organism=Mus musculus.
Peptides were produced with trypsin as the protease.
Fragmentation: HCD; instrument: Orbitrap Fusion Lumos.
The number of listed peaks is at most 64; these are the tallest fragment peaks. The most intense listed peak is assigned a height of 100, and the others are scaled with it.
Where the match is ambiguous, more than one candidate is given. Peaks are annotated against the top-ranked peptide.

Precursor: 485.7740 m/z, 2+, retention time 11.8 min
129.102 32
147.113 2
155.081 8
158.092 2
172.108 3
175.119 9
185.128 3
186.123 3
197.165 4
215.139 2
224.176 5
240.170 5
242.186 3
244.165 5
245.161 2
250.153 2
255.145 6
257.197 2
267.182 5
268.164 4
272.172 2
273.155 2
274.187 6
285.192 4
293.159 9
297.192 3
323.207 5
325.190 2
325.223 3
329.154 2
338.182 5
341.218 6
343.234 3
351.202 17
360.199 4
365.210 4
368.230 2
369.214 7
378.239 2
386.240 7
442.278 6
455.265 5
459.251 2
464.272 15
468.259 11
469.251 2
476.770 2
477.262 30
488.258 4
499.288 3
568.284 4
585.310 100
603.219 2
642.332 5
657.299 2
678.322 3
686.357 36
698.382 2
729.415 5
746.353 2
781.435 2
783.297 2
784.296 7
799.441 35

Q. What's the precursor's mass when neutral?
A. Applying (m/z − 1.00728) × 2 yields 969.533 Da.

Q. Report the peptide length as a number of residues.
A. Number of residues: 8.

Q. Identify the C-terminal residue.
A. Arginine, i.e. R.

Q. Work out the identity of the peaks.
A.
  158.092 y1-NH3+
  175.119 y1+
  293.159 y5++
  360.199 y3+
  368.230 b3-H2O+
  369.214 b3-NH3+
  386.240 b3+
  476.770 prec-H2O++
  477.262 prec-NH3++
  488.258 y4+
  568.284 y5-NH3+
  585.310 y5+

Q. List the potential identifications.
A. KEKPQGQR
ID confidence: probable, 95%

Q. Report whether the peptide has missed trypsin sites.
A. Total missed: 1 (after K1).

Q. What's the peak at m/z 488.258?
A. What appears at m/z 488.258 is y4+, namely the last 4 residues (QGQR), charge 1+.

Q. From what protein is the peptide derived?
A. Echinoderm microtubule-associated protein-like 4 (Eml4, Q3UMY5), residues 119 to 126.